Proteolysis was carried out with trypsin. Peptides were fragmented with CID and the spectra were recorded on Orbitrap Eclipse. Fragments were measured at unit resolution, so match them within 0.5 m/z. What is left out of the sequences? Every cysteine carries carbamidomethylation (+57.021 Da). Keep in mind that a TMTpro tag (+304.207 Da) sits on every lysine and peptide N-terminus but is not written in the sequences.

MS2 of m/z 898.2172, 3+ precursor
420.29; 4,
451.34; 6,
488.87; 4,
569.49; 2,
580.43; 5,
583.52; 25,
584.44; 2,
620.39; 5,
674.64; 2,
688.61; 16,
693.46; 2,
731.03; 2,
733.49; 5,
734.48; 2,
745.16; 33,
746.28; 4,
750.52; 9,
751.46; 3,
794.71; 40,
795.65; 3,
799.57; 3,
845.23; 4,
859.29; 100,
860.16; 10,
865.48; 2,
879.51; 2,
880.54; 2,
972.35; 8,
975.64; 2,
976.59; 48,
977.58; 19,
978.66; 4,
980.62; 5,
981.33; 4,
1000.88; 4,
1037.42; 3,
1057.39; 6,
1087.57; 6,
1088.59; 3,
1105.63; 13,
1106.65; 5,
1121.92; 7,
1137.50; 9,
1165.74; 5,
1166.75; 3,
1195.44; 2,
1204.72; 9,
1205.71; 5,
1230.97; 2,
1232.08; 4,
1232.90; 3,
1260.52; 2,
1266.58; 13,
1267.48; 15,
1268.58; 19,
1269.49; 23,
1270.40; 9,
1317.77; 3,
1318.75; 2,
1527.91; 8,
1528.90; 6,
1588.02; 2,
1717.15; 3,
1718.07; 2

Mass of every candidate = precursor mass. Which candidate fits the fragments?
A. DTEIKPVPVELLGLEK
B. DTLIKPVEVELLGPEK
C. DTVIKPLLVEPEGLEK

Pick C, DTVIKPLLVEPEGLEK. Matched ions (b and y): 20 for A, 9 for B and 29 for C.

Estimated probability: 0.99
Identified fragments:
420.29 → b1
451.34 → y1
488.87 → y6 2+
580.43 → y2
583.52 → b5 2+
620.39 → b3
688.61 → b7 2+
693.46 → y3
745.16 → b8 2+
750.52 → y4
751.46 → y4 iso1
794.71 → b9 2+
859.29 → b10 2+
879.51 → y5
976.59 → y6
977.58 → y6 iso1
980.62 → y12 2+
1000.88 → b13 2+
1037.42 → y13 2+
1057.39 → b14 2+
1087.57 → y7-H2O
1105.63 → y7
1106.65 → y7 iso1
1121.92 → b15 2+
1137.50 → y15 2+
1165.74 → b5
1166.75 → b5 iso1
1204.72 → y8
1205.71 → y8 iso1
1317.77 → y9
1318.75 → y9 iso1
1527.91 → y11
1528.90 → y11 iso1
1588.02 → b9
1717.15 → b10
1718.07 → b10 iso1